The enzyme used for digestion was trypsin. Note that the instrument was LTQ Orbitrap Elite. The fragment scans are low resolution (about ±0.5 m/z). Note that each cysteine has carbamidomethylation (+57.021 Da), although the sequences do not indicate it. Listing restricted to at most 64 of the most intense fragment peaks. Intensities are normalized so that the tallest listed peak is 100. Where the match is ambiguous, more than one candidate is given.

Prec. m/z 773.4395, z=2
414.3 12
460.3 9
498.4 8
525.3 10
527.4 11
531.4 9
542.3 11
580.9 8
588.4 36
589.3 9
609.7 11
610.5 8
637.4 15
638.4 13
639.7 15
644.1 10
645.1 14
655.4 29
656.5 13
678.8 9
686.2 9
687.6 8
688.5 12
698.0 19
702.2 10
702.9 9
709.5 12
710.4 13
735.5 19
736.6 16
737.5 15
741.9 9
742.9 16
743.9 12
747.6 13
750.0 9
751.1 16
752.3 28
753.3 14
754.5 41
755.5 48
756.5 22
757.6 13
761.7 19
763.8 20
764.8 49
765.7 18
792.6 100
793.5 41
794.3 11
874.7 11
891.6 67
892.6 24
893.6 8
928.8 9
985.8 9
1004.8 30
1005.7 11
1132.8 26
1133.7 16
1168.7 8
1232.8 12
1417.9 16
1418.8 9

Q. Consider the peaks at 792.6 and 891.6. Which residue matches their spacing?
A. That is a gap of 99.0, so it matches valine (V) (residue mass 99.1).

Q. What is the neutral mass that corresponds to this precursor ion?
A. The value is 1544.864 Da, the product of (m/z − 1.00728) and 2.

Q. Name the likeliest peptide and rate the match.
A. KGEVQLVGFGAALTR, probability 99%

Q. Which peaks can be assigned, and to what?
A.
- 792.6: y8
- 891.6: y9
- 764.8: p-18^2
- 754.5: b7
- 793.5: y8+i
- 588.4: y6
- 1004.8: y10
- 655.4: b6
- 1132.8: y11
- 892.6: y9+i
- 735.5: y7
- 1417.9: y14
- 1133.7: y11+i
- 656.5: b6+i
- 414.3: b4
- 709.5: y14^2
- 1005.7: y10+i
- 542.3: b5
- 525.3: b5-17
- 531.4: y5
- 1418.8: y14+i
- 589.3: y6+i
- 460.3: y4

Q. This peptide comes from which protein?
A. DRBM domain-containing protein (Tb03.28C22.80, Q57WD9), residues 1167 to 1181.

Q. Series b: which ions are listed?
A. b4, b5, b6 and b7.

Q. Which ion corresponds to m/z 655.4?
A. The peak at m/z 655.4 comes from b6, that is, the first 6 residues (KGEVQL), charge 1+.

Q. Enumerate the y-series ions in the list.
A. y4, y5, y6, y7, y8, y9, y10, y11 and y14.